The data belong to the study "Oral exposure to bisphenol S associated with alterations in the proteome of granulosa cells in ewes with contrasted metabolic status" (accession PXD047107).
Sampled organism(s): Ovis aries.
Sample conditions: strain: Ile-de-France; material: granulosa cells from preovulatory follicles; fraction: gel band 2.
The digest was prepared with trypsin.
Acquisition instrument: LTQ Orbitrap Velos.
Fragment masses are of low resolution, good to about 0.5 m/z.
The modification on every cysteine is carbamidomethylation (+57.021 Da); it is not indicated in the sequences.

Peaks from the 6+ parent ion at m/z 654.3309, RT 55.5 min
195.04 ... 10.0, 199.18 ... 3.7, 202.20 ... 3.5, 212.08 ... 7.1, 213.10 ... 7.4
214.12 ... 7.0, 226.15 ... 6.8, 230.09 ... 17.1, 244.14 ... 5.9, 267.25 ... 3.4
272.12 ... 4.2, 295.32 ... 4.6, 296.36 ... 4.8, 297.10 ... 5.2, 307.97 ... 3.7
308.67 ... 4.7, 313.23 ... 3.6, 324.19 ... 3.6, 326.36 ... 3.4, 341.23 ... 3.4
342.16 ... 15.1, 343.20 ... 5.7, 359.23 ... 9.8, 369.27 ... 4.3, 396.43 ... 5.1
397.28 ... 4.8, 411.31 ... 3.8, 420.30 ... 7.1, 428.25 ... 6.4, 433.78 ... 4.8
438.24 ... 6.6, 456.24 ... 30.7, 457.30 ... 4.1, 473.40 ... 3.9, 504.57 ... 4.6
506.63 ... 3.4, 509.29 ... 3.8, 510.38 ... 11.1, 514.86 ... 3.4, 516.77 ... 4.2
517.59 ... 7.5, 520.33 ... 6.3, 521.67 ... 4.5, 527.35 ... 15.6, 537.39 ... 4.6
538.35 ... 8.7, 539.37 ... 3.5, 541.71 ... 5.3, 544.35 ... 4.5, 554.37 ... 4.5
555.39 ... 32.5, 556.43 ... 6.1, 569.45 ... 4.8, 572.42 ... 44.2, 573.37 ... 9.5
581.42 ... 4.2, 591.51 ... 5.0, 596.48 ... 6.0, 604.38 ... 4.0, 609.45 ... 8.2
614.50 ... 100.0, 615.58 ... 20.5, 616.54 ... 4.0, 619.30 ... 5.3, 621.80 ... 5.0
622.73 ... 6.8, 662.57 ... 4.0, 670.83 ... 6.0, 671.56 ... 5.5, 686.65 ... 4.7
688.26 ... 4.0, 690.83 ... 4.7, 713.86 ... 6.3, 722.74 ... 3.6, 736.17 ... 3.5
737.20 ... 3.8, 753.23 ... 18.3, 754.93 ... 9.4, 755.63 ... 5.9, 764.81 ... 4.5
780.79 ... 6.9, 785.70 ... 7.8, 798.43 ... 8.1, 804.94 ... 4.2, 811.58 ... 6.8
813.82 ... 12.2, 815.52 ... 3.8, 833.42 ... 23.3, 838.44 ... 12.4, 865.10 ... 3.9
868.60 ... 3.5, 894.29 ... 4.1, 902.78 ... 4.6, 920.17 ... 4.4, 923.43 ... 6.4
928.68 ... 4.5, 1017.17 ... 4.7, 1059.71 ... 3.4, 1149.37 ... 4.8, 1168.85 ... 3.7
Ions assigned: 614.50: y5, 572.42: b5, 555.39: b5-NH3, 456.24: b4-NH3, 615.58: y5 isotope, 230.09: b2, 342.16: b3-NH3, 359.23: b3, 573.37: b5 isotope, 754.93: y13++, 517.59: y4, 556.43: b5-NH3 isotope, 671.56: b6, 928.68: y8, 457.30: b4-NH3 isotope, 473.40: b4, 202.20: a2
Potential peptides:
#1 DNENVVNEYSSHLEKHQLYIHETVNSNIPTKLR (confidence 99%)
Modifications: none; Precursor error: -0.9 ppm; Matched intensity: 40%; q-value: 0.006; Residues whose order the peaks leave open: D1-N2, N7-I20, H21-N25, S26-I28, T30-R33